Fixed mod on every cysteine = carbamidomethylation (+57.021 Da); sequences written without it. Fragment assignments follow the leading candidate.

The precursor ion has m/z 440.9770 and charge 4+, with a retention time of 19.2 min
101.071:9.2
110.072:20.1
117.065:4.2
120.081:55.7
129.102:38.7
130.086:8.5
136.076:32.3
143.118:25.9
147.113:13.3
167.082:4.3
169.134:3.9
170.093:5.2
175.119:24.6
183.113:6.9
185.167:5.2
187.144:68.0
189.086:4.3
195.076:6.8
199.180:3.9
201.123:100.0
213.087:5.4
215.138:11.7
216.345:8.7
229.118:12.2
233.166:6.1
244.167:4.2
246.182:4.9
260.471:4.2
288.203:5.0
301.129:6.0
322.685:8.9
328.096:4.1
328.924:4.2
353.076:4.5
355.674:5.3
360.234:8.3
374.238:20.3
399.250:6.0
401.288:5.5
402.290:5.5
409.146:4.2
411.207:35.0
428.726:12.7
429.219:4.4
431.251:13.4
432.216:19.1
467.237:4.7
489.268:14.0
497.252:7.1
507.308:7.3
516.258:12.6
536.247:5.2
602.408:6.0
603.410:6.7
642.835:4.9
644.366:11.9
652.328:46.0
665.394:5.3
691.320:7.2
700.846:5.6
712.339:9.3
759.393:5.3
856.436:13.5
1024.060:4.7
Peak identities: H immonium at 110.072, F immonium at 120.081, Y immonium at 136.076, y1 at 175.119, a2 at 187.144, b2 at 215.138, y5++ at 322.685, y3 at 360.234, y7++ at 428.726, y11+++ at 467.237, y8++ at 497.252, y4 at 507.308, y12+++ at 516.258, y10++ at 642.835, y5 at 644.366, y6 at 759.393, y7 at 856.436
Candidate: TLFDKYHPDHFGKR (prob. 0.99)
Precursor error: -0.3 ppm
Intensity explained: 36%
Backbone bonds with an ion: 10 of 13
Protein match: Large ribosomal subunit protein uL15/eL18 domain-containing protein (H312_02214, A0A059EZA4)
Residues: 43-56
Taxon: Anncaliia algerae

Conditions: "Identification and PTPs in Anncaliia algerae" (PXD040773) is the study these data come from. Organism: Anncaliia algerae. Recorded for this sample: material: purified polar tubes from germinated spores; extract: 2.5% SDS extract. Proteins were digested with trypsin. Instrument and fragmentation method: Q Exactive HF, HCD.